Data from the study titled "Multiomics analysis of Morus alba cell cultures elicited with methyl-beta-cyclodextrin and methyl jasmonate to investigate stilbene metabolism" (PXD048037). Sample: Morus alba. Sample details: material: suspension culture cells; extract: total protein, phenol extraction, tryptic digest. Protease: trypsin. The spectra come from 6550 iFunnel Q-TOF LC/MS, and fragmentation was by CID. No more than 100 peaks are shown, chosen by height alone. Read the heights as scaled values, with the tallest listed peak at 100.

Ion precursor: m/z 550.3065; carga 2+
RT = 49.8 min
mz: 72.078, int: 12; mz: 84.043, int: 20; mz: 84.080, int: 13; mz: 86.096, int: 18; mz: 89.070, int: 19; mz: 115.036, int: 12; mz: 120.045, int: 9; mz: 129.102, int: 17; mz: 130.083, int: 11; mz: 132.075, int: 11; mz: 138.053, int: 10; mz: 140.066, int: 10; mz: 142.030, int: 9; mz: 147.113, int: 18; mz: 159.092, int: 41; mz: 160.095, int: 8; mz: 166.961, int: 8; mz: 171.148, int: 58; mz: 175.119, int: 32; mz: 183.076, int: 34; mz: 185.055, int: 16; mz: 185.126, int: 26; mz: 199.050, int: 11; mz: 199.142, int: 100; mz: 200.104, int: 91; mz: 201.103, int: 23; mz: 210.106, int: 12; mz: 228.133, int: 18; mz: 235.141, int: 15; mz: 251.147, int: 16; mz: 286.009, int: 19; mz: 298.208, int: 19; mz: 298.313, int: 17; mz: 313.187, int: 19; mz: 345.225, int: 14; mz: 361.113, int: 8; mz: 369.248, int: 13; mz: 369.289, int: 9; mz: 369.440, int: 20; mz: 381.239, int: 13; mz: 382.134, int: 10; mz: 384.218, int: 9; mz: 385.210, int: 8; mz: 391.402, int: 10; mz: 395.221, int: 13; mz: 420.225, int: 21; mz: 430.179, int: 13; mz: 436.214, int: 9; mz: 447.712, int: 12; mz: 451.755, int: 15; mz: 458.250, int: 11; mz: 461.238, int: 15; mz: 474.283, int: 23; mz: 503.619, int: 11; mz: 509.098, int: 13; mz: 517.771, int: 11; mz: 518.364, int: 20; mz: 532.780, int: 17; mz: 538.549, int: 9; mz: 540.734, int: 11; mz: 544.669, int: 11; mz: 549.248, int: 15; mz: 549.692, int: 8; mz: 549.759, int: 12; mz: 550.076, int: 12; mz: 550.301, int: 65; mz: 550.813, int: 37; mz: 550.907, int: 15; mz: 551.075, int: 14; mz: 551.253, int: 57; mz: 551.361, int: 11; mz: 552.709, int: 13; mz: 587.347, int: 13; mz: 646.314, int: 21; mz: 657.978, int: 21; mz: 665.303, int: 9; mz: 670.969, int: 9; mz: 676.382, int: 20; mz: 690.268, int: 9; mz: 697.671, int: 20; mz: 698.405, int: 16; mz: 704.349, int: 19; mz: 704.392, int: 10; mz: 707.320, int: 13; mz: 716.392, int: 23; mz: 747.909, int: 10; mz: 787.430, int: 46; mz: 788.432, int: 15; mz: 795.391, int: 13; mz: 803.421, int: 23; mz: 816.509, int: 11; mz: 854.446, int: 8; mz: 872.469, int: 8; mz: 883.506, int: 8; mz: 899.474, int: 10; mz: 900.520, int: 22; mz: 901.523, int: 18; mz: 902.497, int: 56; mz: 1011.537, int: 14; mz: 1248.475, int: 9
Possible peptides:
1. AQLAELEAVR: confident, 98%
Modified residues: none
Molecular formula: C47H82N14O16
Calculated monoisotopic mass: 1098.6033 Da
Mass error: -4.4 ppm
Bonds covered: 6 of 9
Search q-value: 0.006
Source protein: Protein BLISTER (L484_019912, W9QV30)
Position in protein: 525-534
Precursor neutral mass: 1098.598 Da
Explained peaks:
- 72.078: V immonium
- 84.043: E-H2O immonium
- 86.096: L/I immonium
- 175.119: y1
- 183.076: b2-NH3
- 200.104: b2
- 313.187: b3
- 345.225: y3
- 384.218: b4
- 385.210: y7-H2O^2
- 587.347: y5
- 716.392: y6
- 787.430: y7
- 788.432: y7 isotope
- 900.520: y8
- 901.523: y8 isotope
- 1011.537: y9-NH3